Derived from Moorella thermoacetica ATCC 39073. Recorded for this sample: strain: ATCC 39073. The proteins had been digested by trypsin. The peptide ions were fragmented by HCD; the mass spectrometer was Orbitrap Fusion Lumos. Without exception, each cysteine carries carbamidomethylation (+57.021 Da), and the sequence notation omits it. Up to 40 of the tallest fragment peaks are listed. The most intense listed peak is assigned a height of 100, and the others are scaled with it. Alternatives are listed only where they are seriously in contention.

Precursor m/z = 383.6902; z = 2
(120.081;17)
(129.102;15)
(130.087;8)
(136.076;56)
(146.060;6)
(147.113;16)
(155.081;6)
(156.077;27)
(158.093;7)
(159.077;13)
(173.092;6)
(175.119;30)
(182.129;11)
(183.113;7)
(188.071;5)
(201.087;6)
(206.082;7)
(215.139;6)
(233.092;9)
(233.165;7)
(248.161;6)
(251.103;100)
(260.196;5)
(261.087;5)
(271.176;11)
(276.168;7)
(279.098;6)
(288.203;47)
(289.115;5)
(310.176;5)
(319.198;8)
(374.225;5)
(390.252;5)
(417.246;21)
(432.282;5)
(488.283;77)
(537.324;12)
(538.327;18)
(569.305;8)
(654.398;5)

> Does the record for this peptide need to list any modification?
Nope.

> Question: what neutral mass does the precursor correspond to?
The neutral mass is 765.366 Da, from (m/z − 1.00728) × 2.

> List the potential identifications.
DYAGVNK
Match confidence: 90%

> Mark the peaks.
129.102: y1-H2O | 130.087: y1-NH3 | 136.076: Imm-Y | 147.113: y1 | 251.103: a2 | 261.087: b2-H2O | 279.098: b2 | 417.246: y4 | 488.283: y5

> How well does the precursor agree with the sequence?
Theoretical m/z = 383.6901, thus error = +0.2 ppm.

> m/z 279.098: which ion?
m/z 279.098, ion b2, the first 2 residues (DY), charge 1+.

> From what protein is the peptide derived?
1,3-propanediol dehydrogenase (dhaT, A0AAC9HFY5, Neomoorella thermoacetica), residues 121 to 127.